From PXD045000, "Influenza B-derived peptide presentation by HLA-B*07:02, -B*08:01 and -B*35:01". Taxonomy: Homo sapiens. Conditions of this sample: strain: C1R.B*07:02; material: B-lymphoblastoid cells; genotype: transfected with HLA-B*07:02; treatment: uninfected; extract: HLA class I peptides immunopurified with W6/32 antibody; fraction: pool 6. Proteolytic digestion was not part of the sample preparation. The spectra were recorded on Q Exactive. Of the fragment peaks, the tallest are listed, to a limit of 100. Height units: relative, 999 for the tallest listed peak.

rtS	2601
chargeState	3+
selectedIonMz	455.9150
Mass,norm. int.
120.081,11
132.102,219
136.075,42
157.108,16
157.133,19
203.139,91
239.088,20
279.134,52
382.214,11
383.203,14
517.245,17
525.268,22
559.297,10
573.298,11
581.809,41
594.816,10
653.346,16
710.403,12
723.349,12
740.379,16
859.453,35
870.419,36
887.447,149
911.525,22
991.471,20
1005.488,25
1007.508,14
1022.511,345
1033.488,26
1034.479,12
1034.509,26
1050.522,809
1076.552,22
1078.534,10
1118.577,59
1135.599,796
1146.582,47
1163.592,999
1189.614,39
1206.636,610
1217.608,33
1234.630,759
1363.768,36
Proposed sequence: RPENRSFYLAL (0.99)
Modified residues: none
Protein's organism: Homo sapiens
Neutral mass: 1364.723 Da
Stretches of unproven order: R1-E3, N4-R5, Y8-L9
Identified fragments: 120.081 = Imm-F, 132.102 = y1, 136.075 = Imm-Y, 203.139 = y2, 383.203 = b3, 517.245 = b8-NH3^2+, 573.298 = b9-H2O^2+, 653.346 = b5, 723.349 = b6-NH3, 740.379 = b6, 859.453 = a7, 870.419 = b7-NH3, 887.447 = b7, 1033.488 = b8-NH3, 1135.599 = a9, 1163.592 = b9, 1206.636 = a10, 1217.608 = b10-NH3, 1234.630 = b10